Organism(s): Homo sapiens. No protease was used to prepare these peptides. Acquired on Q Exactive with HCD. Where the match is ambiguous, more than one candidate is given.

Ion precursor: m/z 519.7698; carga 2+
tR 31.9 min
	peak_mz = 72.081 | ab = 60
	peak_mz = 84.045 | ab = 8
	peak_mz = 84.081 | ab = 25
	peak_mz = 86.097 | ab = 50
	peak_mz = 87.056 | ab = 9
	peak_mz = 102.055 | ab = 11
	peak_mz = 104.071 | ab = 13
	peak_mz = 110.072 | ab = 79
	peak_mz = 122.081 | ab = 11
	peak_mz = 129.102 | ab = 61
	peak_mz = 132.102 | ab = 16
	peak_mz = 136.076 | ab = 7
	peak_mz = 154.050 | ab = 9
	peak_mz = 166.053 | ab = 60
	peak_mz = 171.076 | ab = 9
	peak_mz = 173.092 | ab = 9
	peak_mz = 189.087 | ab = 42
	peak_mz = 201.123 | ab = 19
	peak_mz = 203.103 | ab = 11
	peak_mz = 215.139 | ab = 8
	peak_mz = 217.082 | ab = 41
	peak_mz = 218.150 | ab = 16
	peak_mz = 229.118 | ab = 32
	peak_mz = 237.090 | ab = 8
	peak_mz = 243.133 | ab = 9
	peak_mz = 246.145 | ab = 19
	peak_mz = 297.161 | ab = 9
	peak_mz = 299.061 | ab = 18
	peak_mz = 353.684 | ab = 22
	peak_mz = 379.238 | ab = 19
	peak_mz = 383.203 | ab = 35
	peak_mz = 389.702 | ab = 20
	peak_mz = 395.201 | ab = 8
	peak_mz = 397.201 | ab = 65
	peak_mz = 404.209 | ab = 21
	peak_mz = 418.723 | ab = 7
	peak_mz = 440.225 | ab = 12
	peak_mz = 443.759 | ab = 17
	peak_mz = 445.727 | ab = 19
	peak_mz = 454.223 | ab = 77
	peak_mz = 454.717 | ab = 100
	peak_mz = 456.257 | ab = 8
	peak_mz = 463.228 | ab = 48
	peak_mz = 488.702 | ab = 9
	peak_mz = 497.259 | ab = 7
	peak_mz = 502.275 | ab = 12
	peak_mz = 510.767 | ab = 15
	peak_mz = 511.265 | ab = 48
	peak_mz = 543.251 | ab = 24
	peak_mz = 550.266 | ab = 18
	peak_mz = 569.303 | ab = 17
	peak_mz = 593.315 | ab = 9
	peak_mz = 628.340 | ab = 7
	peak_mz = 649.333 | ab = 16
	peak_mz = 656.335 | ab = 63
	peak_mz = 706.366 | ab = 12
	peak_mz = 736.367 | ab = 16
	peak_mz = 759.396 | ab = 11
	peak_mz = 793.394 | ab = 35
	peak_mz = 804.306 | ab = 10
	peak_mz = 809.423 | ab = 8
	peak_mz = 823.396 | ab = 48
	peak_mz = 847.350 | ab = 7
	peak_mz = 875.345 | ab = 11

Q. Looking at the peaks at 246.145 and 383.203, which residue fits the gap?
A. Observed difference: 137.058. Matching residue: histidine (H). Residue mass: 137.059.

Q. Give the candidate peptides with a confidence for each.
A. {"REQELHNL": "very likely"}

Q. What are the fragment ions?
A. 84.045 immonium E-H2O | 86.097 immonium L/I | 87.056 immonium N | 102.055 immonium E | 110.072 immonium H | 132.102 y1 | 229.118 y2-NH3 | 246.145 y2 | 383.203 y3 | 397.201 b6 2+ | 454.223 b7 2+ | 510.767 precursor-H2O 2+ | 543.251 b4 | 628.340 a5 | 656.335 b5 | 736.367 y6-NH3 | 793.394 b6

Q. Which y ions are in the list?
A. y1, y2 and y3.

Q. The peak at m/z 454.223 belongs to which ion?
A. The ion at m/z 454.223 is b7 2+, corresponding to the first 7 residues (REQELHN), charge 2+.